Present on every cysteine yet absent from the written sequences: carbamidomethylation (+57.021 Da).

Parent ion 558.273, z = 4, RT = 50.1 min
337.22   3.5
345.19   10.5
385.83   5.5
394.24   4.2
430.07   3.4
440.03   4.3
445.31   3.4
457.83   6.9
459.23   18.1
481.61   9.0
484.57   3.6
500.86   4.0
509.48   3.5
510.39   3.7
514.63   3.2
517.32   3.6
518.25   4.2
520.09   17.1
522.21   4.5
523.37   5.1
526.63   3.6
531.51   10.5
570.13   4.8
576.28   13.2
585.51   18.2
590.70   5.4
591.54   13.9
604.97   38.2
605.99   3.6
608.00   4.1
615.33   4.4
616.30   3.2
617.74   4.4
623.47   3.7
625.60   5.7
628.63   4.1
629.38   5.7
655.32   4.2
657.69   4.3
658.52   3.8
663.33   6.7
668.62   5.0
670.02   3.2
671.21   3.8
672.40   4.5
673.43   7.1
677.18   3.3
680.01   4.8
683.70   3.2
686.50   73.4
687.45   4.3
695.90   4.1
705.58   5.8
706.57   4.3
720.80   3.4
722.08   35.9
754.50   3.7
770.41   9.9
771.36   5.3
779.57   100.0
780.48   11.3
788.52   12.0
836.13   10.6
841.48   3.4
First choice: SSHSHHLQFFYADLTNPTK (high)
Matched intensity: 62%; Backbone bonds with an ion: 8 of 18
Marked peaks: y3 345.19, y4 459.23, b12+++ 481.61, b13+++ 520.09, b9++ 531.51, y10-H2O++ 576.28, y10++ 585.51, b15+++ 591.54, b10++ 604.97, b11++ 686.50, b12++ 722.08, y13++ or b13++ 779.57, y7 788.52, b14++ 836.13

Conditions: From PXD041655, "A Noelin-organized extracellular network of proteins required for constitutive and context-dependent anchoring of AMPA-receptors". Species in the dataset: Mus musculus and Rattus norvegicus. The sample: method: Orbitrap Elite, nanoLC-MS/MS, CID top-10, positive; genotype: Noelin-1 knockout; treatment: affinity purification with anti-Noelin-1 serum. The digesting enzyme was trypsin. Ion dissociation was performed by CID. Fragment tolerance: 0.5 m/z.